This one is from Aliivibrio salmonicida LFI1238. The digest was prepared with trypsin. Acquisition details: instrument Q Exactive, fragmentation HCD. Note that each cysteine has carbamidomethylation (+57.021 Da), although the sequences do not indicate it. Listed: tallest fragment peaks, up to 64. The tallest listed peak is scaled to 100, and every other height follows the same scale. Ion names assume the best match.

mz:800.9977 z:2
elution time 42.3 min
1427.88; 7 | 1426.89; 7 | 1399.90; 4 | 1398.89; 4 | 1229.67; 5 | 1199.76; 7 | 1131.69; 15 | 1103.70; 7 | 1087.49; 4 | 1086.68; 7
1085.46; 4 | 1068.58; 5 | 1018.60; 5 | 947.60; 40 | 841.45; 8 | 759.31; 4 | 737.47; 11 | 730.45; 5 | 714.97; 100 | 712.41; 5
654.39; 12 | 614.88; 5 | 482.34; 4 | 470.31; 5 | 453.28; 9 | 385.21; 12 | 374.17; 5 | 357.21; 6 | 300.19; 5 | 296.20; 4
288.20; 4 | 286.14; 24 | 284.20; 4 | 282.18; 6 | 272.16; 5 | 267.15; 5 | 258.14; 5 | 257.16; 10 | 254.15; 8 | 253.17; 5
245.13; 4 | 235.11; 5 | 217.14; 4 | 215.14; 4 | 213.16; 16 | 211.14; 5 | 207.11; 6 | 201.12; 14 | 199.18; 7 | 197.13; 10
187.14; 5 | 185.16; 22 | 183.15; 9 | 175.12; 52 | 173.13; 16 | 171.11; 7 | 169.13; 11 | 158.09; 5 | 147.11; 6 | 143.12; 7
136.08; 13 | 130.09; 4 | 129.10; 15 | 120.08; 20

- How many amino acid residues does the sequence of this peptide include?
  It has 15 residues.

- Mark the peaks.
  175.12: y1
470.31: y4
737.47: y7
947.60: y9
1103.70: y10
714.97: y13 2+
286.14: b3
385.21: b4
654.39: b6
1018.60: b10
1131.69: b11
614.88: b12 2+
158.09: y1-NH3
257.16: y2-NH3
453.28: y4-NH3
1086.68: y10-NH3
1199.76: y11-NH3
258.14: a3
357.21: a4
143.12: internal GL-CO
169.13: internal PV-CO
171.11: internal GL
183.15: internal PL-CO
185.16: internal LV-CO
197.13: internal PV
211.14: internal PL
213.16: internal LV
296.20: internal PVV
482.34: internal LVIR

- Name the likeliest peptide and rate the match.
  GDLVIRPLPGLPVVR (confidence 0.99)

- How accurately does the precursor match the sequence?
  Calculated m/z 800.9985 implies an error of -1.0 ppm.

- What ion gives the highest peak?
  m/z 714.97 corresponds to y13 2+, i.e. the last 13 residues (LVIRPLPGLPVVR), charge 2+.

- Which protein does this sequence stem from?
  Succinate dehydrogenase iron-sulfur subunit (sdhB, B6EHV3), residues 86 to 100.

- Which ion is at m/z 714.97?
  The peak at m/z 714.97 comes from y13 2+, that is, the last 13 residues (LVIRPLPGLPVVR), charge 2+.